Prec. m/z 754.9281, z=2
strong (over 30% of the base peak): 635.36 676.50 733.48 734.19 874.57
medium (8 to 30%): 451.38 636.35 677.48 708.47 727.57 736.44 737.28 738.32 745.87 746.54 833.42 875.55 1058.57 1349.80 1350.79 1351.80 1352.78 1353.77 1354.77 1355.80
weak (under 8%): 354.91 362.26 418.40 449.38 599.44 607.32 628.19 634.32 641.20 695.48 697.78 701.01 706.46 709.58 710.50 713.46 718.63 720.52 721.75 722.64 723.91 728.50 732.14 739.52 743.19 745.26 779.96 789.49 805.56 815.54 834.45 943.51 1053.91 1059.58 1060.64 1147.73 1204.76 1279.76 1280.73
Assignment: [+304.2071]-GSGEPTPQK[+304.2071] (99%)
Calculated monoisotopic mass: 1507.8492 Da; Bonds covered: 5 of 8; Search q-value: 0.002; Order not fixed by the main ion series: G3-E4, P5-T6, P7-Q8
Ion assignments: {"362.26": "b1", "449.38": "b2", "451.38": "y1", "607.32": "a4", "635.36": "b4", "636.35": "b4 iso1", "676.50": "y3", "677.48": "y3 iso1", "745.87": "parent-18^2", "805.56": "a6", "815.54": "b6-18", "833.42": "b6", "834.45": "b6 iso1", "874.57": "y5", "875.55": "y5 iso1", "1058.57": "b8", "1059.58": "b8 iso1", "1060.64": "y7", "1147.73": "y8"}

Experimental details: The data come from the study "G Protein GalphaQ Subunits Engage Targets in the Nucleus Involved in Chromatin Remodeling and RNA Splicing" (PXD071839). Source species: Homo sapiens. The proteins had been digested by trypsin. Mass spectrometer Orbitrap Fusion, fragmentation CID. Low-resolution MS/MS; allow 0.5 m/z on fragment masses.